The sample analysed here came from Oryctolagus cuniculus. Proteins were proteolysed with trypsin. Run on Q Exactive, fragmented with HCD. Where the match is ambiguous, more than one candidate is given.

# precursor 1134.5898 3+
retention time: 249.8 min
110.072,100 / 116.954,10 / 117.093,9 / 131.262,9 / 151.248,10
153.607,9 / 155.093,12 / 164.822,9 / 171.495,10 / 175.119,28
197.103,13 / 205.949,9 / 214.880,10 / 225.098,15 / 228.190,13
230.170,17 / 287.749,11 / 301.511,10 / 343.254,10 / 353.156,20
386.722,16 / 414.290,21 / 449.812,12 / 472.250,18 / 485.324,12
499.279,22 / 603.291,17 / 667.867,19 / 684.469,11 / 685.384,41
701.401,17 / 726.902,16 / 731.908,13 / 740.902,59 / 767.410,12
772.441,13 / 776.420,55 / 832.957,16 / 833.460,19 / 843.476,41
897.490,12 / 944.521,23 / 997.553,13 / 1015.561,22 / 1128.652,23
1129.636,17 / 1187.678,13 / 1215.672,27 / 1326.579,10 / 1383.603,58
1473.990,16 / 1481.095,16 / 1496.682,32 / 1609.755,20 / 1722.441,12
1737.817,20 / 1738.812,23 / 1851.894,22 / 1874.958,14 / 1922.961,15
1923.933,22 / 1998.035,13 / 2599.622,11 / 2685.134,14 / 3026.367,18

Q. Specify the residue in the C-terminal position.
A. Arginine (R).

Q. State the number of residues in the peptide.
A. Number of residues: 31.

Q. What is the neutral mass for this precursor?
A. 3400.748 Da [(m/z − 1.00728) × 3].

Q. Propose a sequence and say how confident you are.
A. (tmt)-LAASEAATAISHQAIQILGGMGYVSEMPAER - 0.99

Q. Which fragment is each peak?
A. y1 (175.119), y4 (472.250), y5 (603.291), y12 (1326.579), y13 (1383.603), y14 (1496.682), y15 (1609.755), y16 (1737.817), b1 (343.254), b2 (414.290), b3 (485.324), b5 (701.401), b6 (772.441), b7 (843.476), b8 (944.521), b9 (1015.561), b10 (1128.652), b11 (1215.672), b13++ (740.902), b14++ (776.420), b15++ (832.957), b9-H2O (997.553), b12-H2O++ (667.867), b14-H2O++ (767.410), a11 (1187.678), internal SH-CO (197.103), internal SH (225.098), internal SHQ (353.156), Imm-H (110.072), tag ion (230.170), b15++ isotope (833.460), y16 isotope (1738.812)

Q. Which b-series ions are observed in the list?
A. b1, b2, b3, b5, b6, b7, b8, b9, b10, b11, b13, b14 and b15.